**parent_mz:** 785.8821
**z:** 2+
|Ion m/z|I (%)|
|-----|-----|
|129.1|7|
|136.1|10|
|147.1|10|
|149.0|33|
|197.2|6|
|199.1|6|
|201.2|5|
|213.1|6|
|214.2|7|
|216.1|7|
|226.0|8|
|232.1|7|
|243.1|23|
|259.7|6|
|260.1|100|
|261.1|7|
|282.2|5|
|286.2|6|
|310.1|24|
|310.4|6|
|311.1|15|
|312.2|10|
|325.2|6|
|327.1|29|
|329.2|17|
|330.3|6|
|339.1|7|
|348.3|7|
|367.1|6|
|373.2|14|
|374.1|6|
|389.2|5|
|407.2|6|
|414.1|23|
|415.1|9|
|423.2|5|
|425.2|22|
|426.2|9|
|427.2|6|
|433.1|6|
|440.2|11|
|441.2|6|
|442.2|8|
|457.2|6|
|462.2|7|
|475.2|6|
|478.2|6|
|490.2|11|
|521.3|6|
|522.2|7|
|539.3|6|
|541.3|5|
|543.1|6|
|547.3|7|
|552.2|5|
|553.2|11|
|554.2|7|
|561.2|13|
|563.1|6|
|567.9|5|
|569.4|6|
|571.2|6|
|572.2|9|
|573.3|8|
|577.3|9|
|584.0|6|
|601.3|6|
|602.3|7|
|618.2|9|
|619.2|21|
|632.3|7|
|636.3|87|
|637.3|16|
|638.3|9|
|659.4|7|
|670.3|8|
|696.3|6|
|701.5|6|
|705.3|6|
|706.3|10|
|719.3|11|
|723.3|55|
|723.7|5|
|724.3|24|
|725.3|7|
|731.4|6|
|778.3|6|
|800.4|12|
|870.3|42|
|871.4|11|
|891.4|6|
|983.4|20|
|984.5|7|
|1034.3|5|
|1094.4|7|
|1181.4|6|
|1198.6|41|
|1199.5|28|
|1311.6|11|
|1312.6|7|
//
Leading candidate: MQISQLFSPNDYK
Probability correct: 99%
Chemical formula: C70H107N17O22S; Precursor error: -0.1 ppm; Source protein: Methyltransferase type 11 (Tery_4388, Q10WJ7)
Assigned peaks: 147.1: y1, 310.1: y2, 425.2: y3, 539.3: y4, 636.3: y5, 723.3: y6, 870.3: y7, 983.4: y8, 1198.6: y10, 1311.6: y11, 260.1: b2, 373.2: b3, 701.5: b6, 129.1: y1-H2O, 407.2: y3-H2O, 521.3: y4-H2O, 522.2: y4-NH3, 618.2: y5-H2O, 619.2: y5-NH3, 705.3: y6-H2O, 706.3: y6-NH3, 1181.4: y10-NH3, 243.1: b2-NH3, 442.2: b4-H2O, 571.2: b5-NH3, 232.1: a2, 136.1: Imm-Y, 637.3: y5 M+1, 871.4: y7 M+1, 984.5: y8 M+1, 1199.5: y10 M+1, 1312.6: y11 M+1

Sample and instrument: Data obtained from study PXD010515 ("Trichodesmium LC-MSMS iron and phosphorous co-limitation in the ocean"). The sample was prepared from Trichodesmium erythraeum IMS101. Conditions of this sample: strain: IMS101. Proteolysis: trypsin. Measurements were performed with Orbitrap Fusion as the instrument. Fragment m/z values are accurate only to about 0.5.